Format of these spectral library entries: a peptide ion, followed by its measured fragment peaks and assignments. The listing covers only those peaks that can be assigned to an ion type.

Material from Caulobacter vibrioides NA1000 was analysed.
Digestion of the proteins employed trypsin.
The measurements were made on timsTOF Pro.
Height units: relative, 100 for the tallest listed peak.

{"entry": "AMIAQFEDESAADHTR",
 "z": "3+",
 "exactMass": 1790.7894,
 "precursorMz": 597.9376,
 "mz_array": [1589.719, 1571.714, 1476.635, 1458.631, 1405.598, 1388.574, 1387.592, 1277.541, 1259.526, 1130.469, 1001.428, 886.401, 868.388, 757.359, 694.293, 670.328, 556.735, 528.252, 515.263, 443.705, 413.226, 392.146, 387.205, 347.171, 316.167, 313.186, 277.118, 276.164],
 "intensity_array": [37, 9, 83, 13, 37, 53, 13, 100, 15, 53, 60, 25, 6, 58, 38, 50, 10, 34, 5, 6, 40, 13, 8, 10, 21, 13, 6, 7],
 "ann": ["y14", "y14-H2O", "y13", "y13-H2O", "y12", "y12-NH3", "y12-H2O", "y11", "y11-H2O", "y10", "y9", "y8", "y8-H2O", "y7", "y12-H2O²⁺", "y6", "y10-H2O²⁺", "y4", "b5", "y8²⁺", "y3", "internal-FED", "b4", "internal-AQF", "b3", "internal-IAQ", "internal-FE", "y2"]}
ID confidence: very strong, 99%

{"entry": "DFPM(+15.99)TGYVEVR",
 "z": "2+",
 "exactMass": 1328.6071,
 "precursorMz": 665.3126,
 "mz_array": [1067.521, 1003.525, 970.459, 906.473, 823.432, 805.427, 722.382, 525.260, 403.231, 403.218, 274.188, 245.094, 235.105],
 "intensity_array": [100, 17, 1, 4, 23, 4, 20, 9, 4, 3, 1, 2, 2],
 "ann": ["y9", "y9-CH4SO", "y8", "y8-CH4SO", "y7", "y7-H2O", "y6", "y9-H2O²⁺", "y3", "y7-H2O²⁺", "y2", "b2-H2O", "a2"]}
ID confidence: very strong, 99%

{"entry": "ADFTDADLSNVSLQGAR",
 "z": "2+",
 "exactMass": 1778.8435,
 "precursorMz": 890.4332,
 "mz_array": [1779.858, 1159.594, 1044.591, 931.496, 881.413, 849.367, 844.458, 831.359, 797.400, 736.279, 718.261, 631.355, 621.254, 603.235, 550.213, 544.318, 431.232, 403.146, 303.176],
 "intensity_array": [100, 6, 16, 50, 20, 21, 18, 6, 6, 17, 6, 33, 8, 9, 6, 12, 9, 11, 14],
 "ann": ["parent", "y11", "y10", "y9", "parent-H2O²⁺", "b8", "y8", "b8-H2O", "y15²⁺", "b7", "b7-H2O", "y6", "b6", "b6-H2O", "b5", "y5", "y4", "internal-TDAD", "y3"]}
ID confidence: very strong, 99%